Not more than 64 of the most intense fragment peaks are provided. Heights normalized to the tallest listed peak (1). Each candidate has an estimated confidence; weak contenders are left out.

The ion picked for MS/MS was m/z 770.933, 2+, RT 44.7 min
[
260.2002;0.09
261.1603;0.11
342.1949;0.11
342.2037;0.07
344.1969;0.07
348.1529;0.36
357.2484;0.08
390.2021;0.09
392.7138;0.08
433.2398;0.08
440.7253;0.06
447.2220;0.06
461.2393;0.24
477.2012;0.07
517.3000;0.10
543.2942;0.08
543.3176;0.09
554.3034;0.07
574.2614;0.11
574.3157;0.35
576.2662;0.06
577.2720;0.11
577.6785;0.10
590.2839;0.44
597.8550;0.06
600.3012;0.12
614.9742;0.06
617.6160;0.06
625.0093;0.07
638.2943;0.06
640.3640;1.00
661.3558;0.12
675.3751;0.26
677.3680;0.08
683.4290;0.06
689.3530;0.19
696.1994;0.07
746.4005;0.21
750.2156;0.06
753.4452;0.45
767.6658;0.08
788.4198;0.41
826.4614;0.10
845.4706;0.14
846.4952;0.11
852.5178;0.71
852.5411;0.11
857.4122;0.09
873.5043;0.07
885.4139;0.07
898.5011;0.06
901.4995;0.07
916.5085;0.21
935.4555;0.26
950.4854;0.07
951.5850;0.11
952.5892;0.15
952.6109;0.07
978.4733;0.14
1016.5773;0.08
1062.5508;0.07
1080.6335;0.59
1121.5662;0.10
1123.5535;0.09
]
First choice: AEFIEVVLPDAPLK
How sure: 0.99
Also possible: nothing close
Theoretical neutral mass: 1539.8548 Da
Intensity explained: 53%
Bonds covered: 9 of 13
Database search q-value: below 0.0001
Source protein: histidine kinase (cenK, A0A0H3C509)
Residues: 157-170
Taxon: Caulobacter vibrioides
Residues the ladder does not order: A1-F3, D10-A11, L13-K14
Peak identities: 260.2002 y2; 357.2484 y3; 543.3176 y5; 640.3640 y6; 753.4452 y7; 852.5178 y8; 951.5850 y9; 1080.6335 y10; 348.1529 b3; 461.2393 b4; 590.2839 b5; 689.3530 b6; 788.4198 b7; 901.4995 b8; 661.3558 a6; 873.5043 a8; 261.1603 internal-FI; 342.2037 internal-IEV; 390.2021 internal-EFI

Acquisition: Material from Caulobacter vibrioides NA1000 was analysed. Sample conditions: strain: NA1000; material: whole cells. Proteolysis was carried out with trypsin. MS used: timsTOF Pro.